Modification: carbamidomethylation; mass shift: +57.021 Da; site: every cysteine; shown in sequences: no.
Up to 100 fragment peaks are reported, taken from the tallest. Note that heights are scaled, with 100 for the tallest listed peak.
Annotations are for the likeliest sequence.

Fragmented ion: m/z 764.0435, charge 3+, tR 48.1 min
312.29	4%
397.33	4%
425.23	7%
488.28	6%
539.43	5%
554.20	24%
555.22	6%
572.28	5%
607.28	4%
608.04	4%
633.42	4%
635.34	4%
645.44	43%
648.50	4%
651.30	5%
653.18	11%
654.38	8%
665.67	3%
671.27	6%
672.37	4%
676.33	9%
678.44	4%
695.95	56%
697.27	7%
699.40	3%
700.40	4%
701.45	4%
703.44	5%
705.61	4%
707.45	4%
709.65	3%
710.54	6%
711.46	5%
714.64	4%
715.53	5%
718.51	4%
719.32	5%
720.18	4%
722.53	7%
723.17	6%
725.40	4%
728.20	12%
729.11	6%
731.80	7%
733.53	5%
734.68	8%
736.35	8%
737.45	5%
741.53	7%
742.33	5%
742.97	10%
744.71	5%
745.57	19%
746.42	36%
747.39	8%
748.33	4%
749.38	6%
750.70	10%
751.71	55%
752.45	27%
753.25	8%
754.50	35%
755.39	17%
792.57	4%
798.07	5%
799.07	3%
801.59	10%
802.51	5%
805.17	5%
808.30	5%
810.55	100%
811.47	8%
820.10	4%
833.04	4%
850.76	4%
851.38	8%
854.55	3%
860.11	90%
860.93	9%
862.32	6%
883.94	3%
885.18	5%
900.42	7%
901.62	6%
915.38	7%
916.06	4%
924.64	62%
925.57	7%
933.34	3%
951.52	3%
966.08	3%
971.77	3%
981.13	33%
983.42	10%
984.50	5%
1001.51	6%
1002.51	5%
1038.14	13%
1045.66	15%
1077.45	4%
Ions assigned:
m/z 488.28: y4
m/z 676.33: y6
m/z 645.44: y12^2+
m/z 695.95: y13^2+
m/z 810.55: y15^2+
m/z 860.11: y16^2+
m/z 924.64: y17^2+
m/z 981.13: y18^2+
m/z 1045.66: y19^2+
m/z 671.27: b6
m/z 900.42: b8
m/z 1001.51: b9
m/z 801.59: y15-H2O^2+
m/z 554.20: b5-H2O
m/z 653.18: b6-H2O
m/z 754.50: b7-H2O
m/z 983.42: b9-H2O
m/z 555.22: b5-H2O isotope
m/z 755.39: b7-H2O isotope
m/z 1002.51: b9 isotope
First choice: EAELEVTQTPDSKGESTVQNK (0.90)
Modifications: none; Theoretical neutral mass: 2289.0972 Da; Share of listed intensity explained: 50%; Backbone bonds with an ion: 9 of 20; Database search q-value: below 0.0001; Neutral mass: 2289.109 Da; Order taken from the database: E1-A2, T7-Q8, P10-E15, S16-T17, V18-K21

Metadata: Sampled organism(s): Magallana gigas. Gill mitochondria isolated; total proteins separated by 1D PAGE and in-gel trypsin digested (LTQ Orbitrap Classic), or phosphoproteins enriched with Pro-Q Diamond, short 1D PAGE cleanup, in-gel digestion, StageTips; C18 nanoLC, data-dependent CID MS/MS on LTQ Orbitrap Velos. Conditions of this sample: material: gill mitochondria; extract: phosphoprotein-enriched mitochondrial proteins. Proteins were proteolysed with trypsin. Fragmentation by CID. Fragments were measured at unit resolution, so match them within 0.5 m/z.